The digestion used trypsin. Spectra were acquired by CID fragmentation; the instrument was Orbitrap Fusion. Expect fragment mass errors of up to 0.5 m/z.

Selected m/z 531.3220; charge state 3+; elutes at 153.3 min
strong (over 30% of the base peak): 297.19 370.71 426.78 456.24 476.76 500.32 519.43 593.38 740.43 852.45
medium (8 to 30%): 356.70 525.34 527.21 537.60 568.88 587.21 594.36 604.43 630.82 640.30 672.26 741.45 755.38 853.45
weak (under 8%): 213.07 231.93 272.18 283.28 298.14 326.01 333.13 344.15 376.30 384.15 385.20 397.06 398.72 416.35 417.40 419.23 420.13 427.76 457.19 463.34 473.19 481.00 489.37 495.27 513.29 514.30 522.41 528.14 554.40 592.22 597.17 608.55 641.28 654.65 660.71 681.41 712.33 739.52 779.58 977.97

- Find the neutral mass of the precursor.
  The expression (m/z − 1.00728) × 3 evaluates to 1590.944 Da.

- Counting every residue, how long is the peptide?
  Residues: 12.

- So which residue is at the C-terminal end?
  That is arginine (R).

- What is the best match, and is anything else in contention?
  [TMT6plex]-LLHFPDLAALPR, 0.99

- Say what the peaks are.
  426.78	y8^2+
852.45	y8
593.38	b3
370.71	b4^2+
740.43	b4
297.19	b3^2+
500.32	y9^2+
456.24	y4 or b2
476.76	b6^2+
640.30	y6
853.45	y8 isotope
527.21	y5
568.88	y10^2+ or b8^2+
741.45	b4 isotope
604.43	b9^2+
525.34	precursor-H2O^3+
755.38	y7
594.36	b3 isotope
385.20	y3
641.28	y6 isotope
272.18	y2
528.14	y5 isotope
419.23	b5^2+

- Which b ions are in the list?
  b3, b4, b5, b6 and b9.

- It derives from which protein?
  Transforming growth factor beta activator LRRC32 (LRRC32, Q14392), residues 255 to 266.

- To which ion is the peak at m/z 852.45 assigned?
  m/z: 852.45 | Ion: y8 | Description: the last 8 residues (PDLAALPR), charge 1+

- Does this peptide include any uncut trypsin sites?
  No missed cleavages.